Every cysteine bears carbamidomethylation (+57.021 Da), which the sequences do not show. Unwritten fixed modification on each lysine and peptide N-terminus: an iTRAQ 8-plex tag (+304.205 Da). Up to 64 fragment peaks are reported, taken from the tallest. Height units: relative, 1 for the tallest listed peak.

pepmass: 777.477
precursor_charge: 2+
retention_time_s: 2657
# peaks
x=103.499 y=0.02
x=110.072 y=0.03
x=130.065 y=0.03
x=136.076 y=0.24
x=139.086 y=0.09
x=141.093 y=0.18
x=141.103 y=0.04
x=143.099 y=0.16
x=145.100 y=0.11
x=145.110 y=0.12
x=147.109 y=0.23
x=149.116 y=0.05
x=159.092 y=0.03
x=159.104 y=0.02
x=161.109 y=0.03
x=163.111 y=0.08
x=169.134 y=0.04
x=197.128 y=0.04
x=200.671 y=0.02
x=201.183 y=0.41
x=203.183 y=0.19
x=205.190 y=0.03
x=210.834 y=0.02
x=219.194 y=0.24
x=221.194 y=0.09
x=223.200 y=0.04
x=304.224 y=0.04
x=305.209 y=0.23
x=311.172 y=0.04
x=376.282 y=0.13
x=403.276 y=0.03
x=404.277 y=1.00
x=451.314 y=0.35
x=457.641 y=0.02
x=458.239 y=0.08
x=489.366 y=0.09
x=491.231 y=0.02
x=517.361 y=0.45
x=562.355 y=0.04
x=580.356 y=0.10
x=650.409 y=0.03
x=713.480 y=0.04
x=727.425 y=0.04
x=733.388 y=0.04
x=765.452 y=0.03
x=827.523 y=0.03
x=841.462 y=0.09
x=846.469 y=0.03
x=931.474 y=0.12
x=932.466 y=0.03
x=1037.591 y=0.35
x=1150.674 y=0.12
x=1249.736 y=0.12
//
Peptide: VLPVNFEK - 0.99
Modified residues: only the fixed ones; Chemical formula: C59[13C]14H120N16[15N]2O18; Monoisotopic mass: 1552.9438 Da; Bond coverage: 6 of 7; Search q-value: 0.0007; Measured neutral mass: 1552.939 Da
Peak identities:
451.314	y1 +K
580.356	y2 +E
727.425	y3 +F
841.462	y4 +N
1037.591	y6 +PV
1150.674	y7 +L
404.277	b1 +V
517.361	b2 +L
713.480	b4 +PV
827.523	b5 +N
376.282	a1
489.366	a2
169.134	int PV-CO
197.128	int PV
458.239	int PVNF
305.209	tag ion

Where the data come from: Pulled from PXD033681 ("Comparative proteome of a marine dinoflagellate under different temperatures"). Source organism: Prorocentrum donghaiense. Sample details: material: cells; medium: K medium in filtered seawater (30 psu); itraq mix: 19, 22, 25 and 28 °C, two biological replicates each. Proteolysis was carried out with trypsin. Instrument: Q Exactive (fragmentation by HCD).